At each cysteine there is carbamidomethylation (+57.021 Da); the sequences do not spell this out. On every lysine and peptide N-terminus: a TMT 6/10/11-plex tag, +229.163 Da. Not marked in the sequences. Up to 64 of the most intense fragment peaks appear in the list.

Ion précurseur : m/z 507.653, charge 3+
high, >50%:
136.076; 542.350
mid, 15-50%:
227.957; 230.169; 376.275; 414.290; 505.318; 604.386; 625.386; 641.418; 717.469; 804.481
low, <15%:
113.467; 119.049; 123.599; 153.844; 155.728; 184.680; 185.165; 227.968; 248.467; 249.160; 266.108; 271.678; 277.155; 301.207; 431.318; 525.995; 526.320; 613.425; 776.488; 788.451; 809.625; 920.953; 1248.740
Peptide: AIQVYLVEK
Estimated confidence: 99%
Modifications: only the fixed ones
Chemical formula: C66[13C]8H123N13[15N]2O18
Calculated monoisotopic mass: 1519.9380 Da
Matched intensity: 73%
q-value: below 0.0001
Protein match: Glutathione S-transferase D1 (GstD1, P20432)
Location: 68-76
Taxon: Drosophila melanogaster
Residues whose order the peaks leave open: none
Ions assigned:
  136.08 Y immonium
  230.17 tag ion
  249.16 internal-YL-CO
  277.16 internal-YL
  301.21 b1+
  376.28 y1+
  414.29 b2+
  505.32 y2+
  542.35 b3+
  604.39 y3+
  613.43 a4+
  641.42 b4+
  717.47 y4+
  776.49 a5+
  804.48 b5+

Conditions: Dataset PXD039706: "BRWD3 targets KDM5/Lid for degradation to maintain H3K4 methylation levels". The sample comes from Drosophila melanogaster. Sample details: material: embryos; time: 18-24 h after egg laying; extract: anti-HA immunoprecipitation; mixed conditions: BRWD3-HA IP and Oregon-R control IP, 3 replicates each. The protease here was trypsin. The instrument was Orbitrap Fusion, and the fragmentation method was HCD.